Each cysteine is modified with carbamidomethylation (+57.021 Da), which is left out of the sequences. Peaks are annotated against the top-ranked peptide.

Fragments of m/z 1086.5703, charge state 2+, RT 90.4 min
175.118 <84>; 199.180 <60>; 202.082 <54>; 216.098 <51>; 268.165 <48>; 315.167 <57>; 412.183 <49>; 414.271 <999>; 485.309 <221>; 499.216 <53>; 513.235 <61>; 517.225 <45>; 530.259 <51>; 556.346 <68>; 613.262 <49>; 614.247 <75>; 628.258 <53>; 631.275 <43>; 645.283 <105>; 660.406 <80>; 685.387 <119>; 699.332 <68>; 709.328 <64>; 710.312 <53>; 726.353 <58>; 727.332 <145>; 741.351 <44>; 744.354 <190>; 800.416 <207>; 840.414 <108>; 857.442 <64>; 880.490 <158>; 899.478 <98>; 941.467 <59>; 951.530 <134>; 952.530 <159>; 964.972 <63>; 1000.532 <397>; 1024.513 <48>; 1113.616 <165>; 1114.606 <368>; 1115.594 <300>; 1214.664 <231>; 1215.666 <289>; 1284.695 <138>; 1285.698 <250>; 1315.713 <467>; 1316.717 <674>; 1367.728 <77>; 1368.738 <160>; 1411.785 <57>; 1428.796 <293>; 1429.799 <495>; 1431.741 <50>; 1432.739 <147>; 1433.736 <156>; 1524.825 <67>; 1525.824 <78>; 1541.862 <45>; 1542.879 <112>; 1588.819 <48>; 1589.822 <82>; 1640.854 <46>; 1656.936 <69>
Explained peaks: int. NS = 202.082 | int. TN = 216.098 | int. PGL = 268.165 | int. SNL = 315.167 | b4-H2O+ = 412.183 | y4+ = 414.271 | y5+ = 485.309 | b5-H2O+ = 499.216 | b5+ = 517.225 | y6+ = 556.346 | b6-H2O+ = 613.262 | b6-NH3+ = 614.247 | y7+ = 685.387 | b7-NH3+ = 727.332 | b7+ = 744.354 | y8+ = 800.416 | b8-NH3+ = 840.414 | b8+ = 857.442 | y9+ = 899.478 | b9-NH3+ = 941.467 | y10+ = 1000.532 | y11+ = 1113.616 | y12+ = 1214.664 | y12+ isotope = 1215.666 | y13+ = 1315.713 | y13+ isotope = 1316.717 | y14+ = 1428.796 | y14+ isotope = 1429.799
Shortlist:
1. VDTNSNLLTTITVDEAAPGLK: 99%
Formula: C93H158N24O35; Matched intensity: 61%; Bond coverage: 12 of 20; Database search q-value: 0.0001; Organism: Pisum sativum; Precursor neutral mass: 2171.126 Da; Order not fixed by the main ion series: V1-S5, N6-L7, P18-K21
Likely also present: ILQNDGVM(ox)GLYAGYSATLLR, charge 2, m/z 1086.06; its peaks: y1+ = 175.118 | y6+ = 660.406 | y8+ = 880.490 | y9+ = 951.530 | y12+ = 1284.695 | y13+ = 1431.741

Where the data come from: Species sampled: Lathyrus oleraceus. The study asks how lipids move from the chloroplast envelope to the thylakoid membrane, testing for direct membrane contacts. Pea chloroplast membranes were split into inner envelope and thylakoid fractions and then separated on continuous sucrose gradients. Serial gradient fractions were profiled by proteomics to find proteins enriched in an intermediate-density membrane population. The sample: material: chloroplast membrane fraction; extract: sucrose gradient membrane fraction, in-gel tryptic digest. Digestion enzyme: trypsin. Recorded on Orbitrap Eclipse.